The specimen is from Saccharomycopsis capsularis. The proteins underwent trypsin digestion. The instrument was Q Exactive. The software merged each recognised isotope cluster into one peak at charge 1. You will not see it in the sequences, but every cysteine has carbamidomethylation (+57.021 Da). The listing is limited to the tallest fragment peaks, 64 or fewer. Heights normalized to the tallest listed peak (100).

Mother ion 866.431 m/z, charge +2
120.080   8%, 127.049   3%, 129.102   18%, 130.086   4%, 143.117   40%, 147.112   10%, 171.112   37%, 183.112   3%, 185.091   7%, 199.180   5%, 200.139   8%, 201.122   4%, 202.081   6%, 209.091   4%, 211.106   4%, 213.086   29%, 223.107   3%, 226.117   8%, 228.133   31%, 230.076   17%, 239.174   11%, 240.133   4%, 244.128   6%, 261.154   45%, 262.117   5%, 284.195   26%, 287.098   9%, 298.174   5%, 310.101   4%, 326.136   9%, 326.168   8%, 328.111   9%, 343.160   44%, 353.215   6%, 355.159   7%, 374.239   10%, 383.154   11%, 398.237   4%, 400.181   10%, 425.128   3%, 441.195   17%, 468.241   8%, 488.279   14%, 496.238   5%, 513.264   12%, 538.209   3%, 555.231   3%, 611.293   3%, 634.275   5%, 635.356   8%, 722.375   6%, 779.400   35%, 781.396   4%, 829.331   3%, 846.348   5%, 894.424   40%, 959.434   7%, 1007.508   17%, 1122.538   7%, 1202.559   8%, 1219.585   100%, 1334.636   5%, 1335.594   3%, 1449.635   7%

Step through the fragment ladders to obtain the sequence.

The neutral mass calculated from the precursor m/z 866.431 and charge 2+ is 1730.847 Da.

From the C-terminus, the y series, with water plus one proton (19.018) as its origin:
y1 147.112: +128.094 = K
y2 261.154: +114.042 = N
y3 374.239: +113.085 = L/I
y4 488.279: +114.040 = N
y6 722.375: +234.096 = maybe A + Y, or F + S, or H + P; order not shown
y7 779.400: +57.025 = G
y8 894.424: +115.024 = D
y9 1007.508: +113.084 = L/I
y10 1122.538: +115.030 = D
y11 1219.585: +97.047 = P
Interval from the last y ion to the full peptide (MH+): 512.27 = a gap of unknown composition

b ions read from the N-terminal end; the starting point is a proton (1.007):
b2 171.112: +170.105 = maybe A + V, or G + L/I; order not shown
b3 284.195: +113.083 = L/I
b4 398.237: +114.042 = N
b5 513.264: +115.027 = D

From these steps alone: {170.105}LNDPDLDG{234.096}NLNK. Leu and Ile weigh the same, so both are written L.

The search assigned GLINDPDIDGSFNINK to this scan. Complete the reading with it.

The gap of 170.105 is GL, calculated 170.106.
The gap of 234.096 is SF, calculated 234.100.
Calculated mass 1730.848 Da; observed 1730.847 Da.

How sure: secure, 99%
Matched peaks: 147.112 y1 | 261.154 y2 | 374.239 y3 | 488.279 y4 | 722.375 y6 | 779.400 y7 | 894.424 y8 | 1007.508 y9 | 1122.538 y10 | 1219.585 y11 | 171.112 b2 | 284.195 b3 | 398.237 b4 | 513.264 b5 | 129.102 y1-H2O | 130.086 y1-NH3 | 244.128 y2-NH3 | 1202.559 y11-NH3 | 496.238 b5-NH3 | 143.117 a2 | 185.091 int(DP-CO) | 200.139 int(IN-CO) | 202.081 int(ND-CO) | 213.086 int(DP) | 228.133 int(IN) | 230.076 int(ND) | 262.117 int(FN) | 326.168 int(PDI) | 328.111 int(DPD) | 343.160 int(IND) | 441.195 int(DPDI) | 120.080 imm F